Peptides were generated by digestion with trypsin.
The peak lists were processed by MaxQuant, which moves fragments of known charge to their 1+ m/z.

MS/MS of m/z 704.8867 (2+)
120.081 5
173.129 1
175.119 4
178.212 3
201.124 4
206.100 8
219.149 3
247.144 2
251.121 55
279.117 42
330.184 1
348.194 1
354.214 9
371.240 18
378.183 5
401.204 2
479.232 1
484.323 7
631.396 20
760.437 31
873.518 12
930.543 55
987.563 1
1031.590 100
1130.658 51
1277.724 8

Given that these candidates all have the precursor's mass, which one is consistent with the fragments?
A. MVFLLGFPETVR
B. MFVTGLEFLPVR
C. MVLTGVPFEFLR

B - MFVTGLEFLPVR.

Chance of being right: 99%
Identified fragments:
F immonium 120.081
internal VT-CO 173.129
y1 175.119
internal VT 201.124
internal FV-CO 219.149
internal FV 247.144
a2 251.121
b2 279.117
internal FVT-H2O 330.184
internal FVT 348.194
y3-NH3 354.214
y3 371.240
b3 378.183
internal TGLE 401.204
b4 479.232
y4 484.323
y5 631.396
y6 760.437
y7 873.518
y8 930.543
y9 1031.590
y10 1130.658
y11 1277.724